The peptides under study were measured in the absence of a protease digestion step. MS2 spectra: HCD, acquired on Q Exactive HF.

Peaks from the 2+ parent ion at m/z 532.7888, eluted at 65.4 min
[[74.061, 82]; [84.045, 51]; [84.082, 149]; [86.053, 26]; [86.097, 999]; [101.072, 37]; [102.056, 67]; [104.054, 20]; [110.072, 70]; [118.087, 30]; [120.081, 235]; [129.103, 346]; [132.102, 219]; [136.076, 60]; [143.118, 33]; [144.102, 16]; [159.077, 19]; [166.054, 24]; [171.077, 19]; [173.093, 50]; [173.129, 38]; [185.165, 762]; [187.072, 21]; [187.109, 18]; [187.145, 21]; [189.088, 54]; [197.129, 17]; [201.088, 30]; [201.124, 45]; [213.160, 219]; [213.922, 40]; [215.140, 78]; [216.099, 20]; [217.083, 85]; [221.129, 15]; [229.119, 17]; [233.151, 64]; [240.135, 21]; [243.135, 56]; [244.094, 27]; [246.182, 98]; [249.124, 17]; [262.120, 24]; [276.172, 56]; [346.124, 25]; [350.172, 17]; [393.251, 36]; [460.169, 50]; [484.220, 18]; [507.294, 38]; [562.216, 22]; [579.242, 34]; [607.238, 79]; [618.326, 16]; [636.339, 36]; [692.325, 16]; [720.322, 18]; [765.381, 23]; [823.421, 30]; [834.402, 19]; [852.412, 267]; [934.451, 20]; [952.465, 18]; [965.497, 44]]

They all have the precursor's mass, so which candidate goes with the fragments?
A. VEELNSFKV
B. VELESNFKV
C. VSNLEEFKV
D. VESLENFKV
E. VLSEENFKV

It is E, VLSEENFKV.

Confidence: very strong
Fragment annotation:
84.045 → imm(E-H2O)
84.082 → imm(K-NH3)
86.097 → imm(L/I)
102.056 → imm(E)
118.087 → y1
120.081 → imm(F)
173.129 → LS-CO internal
185.165 → a2
189.088 → SE-CO internal
201.124 → LS internal
213.160 → b2
216.099 → EN-CO internal
217.083 → SE internal
244.094 → EN internal
246.182 → y2
262.120 → NF internal
276.172 → FK internal
346.124 → SEE internal
393.251 → y3
460.169 → SEEN internal
507.294 → y4
618.326 → y5-H2O
636.339 → y5
765.381 → y6
834.402 → y7-H2O
852.412 → y7
965.497 → y8